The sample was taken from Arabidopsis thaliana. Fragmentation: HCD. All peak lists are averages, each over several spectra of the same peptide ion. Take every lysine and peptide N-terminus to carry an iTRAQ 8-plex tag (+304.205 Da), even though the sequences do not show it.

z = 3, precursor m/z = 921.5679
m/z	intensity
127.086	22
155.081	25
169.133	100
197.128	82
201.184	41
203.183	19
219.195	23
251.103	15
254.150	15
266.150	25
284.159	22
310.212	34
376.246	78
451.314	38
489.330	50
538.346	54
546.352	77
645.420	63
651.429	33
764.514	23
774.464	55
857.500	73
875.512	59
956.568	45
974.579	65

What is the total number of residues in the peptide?
Length: 21 residues.

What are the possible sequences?
1. ALGVETVPVLVGPVSYLLLSK (99%)

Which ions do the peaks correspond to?
ion	m/z
y1	451.314
y2	538.346
y3	651.429
y4	764.514
b1	376.246
b2	489.330
b3	546.352
b4	645.420
b5	774.464
b6	875.512
b7	974.579
b6-H2O	857.500
b7-H2O	956.568
GP-CO internal	127.086
GP internal	155.081
VP-CO internal	169.133
VP internal	197.128
SY internal	251.103
VGP internal	254.150
PVS-H2O internal	266.150
PVS internal	284.159
PVL internal	310.212